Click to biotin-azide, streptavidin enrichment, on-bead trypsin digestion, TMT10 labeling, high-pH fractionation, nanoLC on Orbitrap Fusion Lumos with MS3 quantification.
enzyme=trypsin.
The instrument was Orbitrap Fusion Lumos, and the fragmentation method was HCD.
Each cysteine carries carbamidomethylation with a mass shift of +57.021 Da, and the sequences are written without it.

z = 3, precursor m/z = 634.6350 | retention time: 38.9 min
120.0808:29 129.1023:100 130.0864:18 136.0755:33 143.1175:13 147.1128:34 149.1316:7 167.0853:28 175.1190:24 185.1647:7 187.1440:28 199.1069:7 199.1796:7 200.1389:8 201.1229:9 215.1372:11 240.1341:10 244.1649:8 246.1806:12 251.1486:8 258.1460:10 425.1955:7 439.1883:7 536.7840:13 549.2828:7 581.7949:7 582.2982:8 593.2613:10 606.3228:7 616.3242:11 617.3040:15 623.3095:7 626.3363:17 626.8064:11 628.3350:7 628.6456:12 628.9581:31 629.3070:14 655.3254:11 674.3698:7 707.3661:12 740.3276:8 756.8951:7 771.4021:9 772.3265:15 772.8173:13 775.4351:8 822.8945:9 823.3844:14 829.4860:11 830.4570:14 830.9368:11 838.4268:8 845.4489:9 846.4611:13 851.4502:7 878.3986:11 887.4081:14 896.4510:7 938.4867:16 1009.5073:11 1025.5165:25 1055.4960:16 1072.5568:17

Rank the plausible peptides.
1. KEGYDFHSSSEFEIVK (99%)

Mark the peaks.
* 147.1128 = y1
* 246.1806 = y2
* 851.4502 = y7
* 938.4867 = y8
* 1025.5165 = y9
* 581.7949 = y10++
* 655.3254 = y11++
* 822.8945 = y14++
* 887.4081 = y15++
* 258.1460 = b2
* 593.2613 = b5
* 740.3276 = b6
* 439.1883 = b7++
* 772.3265 = b13++
* 878.3986 = b15++
* 129.1023 = y1-H2O
* 130.0864 = y1-NH3
* 240.1341 = b2-H2O
* 628.9581 = precursor-NH3+++
* 120.0808 = immonium F
* 136.0755 = immonium Y
* 582.2982 = y10++ iso1

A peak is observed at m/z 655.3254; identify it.
m/z 655.3254: y11++, the last 11 residues (FHSSSEFEIVK), charge 2+.

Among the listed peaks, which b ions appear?
b2, b5, b6, b7, b13 and b15.